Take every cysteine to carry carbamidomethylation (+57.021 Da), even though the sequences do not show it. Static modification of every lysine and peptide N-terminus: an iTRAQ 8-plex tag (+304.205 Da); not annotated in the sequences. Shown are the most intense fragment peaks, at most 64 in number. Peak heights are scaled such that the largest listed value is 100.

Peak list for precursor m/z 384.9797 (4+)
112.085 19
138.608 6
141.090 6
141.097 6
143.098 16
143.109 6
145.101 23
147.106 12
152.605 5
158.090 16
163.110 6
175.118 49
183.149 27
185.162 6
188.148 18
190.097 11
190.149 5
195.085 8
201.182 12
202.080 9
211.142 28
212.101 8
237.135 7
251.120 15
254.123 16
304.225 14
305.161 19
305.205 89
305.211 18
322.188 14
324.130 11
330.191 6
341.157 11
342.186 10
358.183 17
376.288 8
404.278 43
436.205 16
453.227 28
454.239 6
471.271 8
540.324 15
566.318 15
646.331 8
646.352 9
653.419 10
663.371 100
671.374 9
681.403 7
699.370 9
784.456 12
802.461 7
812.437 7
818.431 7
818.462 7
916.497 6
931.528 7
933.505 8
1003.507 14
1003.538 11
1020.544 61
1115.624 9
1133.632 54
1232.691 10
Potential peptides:
- VLSNRPIMFR, high, 99%
PTMs: only the fixed ones; Calculated mass: 1535.8913 Da; Matched intensity: 49%; Bond coverage: 8 of 9; Source protein: Ras GTPase-activating protein-binding protein 1 (G3bp1, P97855); Neutral mass: 1535.890 Da
Peak identities: {"663.37": "y5", "1020.54": "y8", "1133.63": "y9", "175.12": "y1", "404.28": "b1", "453.23": "y3", "305.16": "y2-NH3", "305.21": "intact tag", "358.18": "int SNR", "158.09": "y1-NH3", "436.21": "y3-NH3", "566.32": "y4", "322.19": "y2", "1003.51": "y8-NH3", "342.19": "int PIM", "1115.62": "y9-H2O", "933.51": "y7", "646.33": "y5-NH3", "376.29": "a1", "471.27": "int LSNR", "916.50": "y7-NH3"}

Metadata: Sample source (organism): Mus musculus. Enzyme used for proteolysis: trypsin. Run on TripleTOF 5600.